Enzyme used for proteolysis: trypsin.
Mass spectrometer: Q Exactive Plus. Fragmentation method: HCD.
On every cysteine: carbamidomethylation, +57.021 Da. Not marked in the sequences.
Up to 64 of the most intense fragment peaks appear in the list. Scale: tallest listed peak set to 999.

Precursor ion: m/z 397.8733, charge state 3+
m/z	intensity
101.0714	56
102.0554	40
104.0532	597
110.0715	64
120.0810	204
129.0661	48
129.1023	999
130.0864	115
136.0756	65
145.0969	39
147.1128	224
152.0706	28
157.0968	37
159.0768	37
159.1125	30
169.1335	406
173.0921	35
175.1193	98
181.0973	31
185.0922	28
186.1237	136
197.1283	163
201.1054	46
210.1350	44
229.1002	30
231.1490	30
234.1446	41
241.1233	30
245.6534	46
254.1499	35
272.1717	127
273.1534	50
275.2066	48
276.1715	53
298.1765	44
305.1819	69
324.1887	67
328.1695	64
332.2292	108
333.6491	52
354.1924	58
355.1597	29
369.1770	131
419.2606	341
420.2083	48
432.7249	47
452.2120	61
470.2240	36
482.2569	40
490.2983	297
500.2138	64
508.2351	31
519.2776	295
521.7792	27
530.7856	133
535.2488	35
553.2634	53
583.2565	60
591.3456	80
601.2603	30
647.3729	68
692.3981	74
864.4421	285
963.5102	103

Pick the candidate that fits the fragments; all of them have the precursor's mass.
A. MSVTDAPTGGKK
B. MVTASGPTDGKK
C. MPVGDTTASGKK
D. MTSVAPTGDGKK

C (MPVGDTTASGKK). Matches (b and y ions) = 6 for A, 4 for B, 18 for C and 4 for D.

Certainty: firm
Ion assignments: {"104.0532": "imm. M", "129.1023": "y1-H2O", "130.0864": "y1-NH3", "145.0969": "internal-TA-CO", "147.1128": "y1", "157.0968": "internal-VG", "159.0768": "internal-AS", "169.1335": "internal-PV-CO", "173.0921": "internal-TA", "186.1237": "internal-GK", "197.1283": "internal-PV", "201.1054": "a2", "210.1350": "y4++", "229.1002": "b2", "245.6534": "y5++", "254.1499": "internal-PVG", "273.1534": "internal-SGK", "275.2066": "y2", "328.1695": "b3", "332.2292": "y3", "354.1924": "y11+++", "369.1770": "internal-PVGD", "419.2606": "y4", "432.7249": "y9++", "470.2240": "internal-PVGDT", "482.2569": "y10++", "490.2983": "y5", "500.2138": "b5", "521.7792": "y11-H2O++", "530.7856": "y11++", "583.2565": "b6-H2O", "591.3456": "y6", "601.2603": "b6", "692.3981": "y7", "864.4421": "y9", "963.5102": "y10"}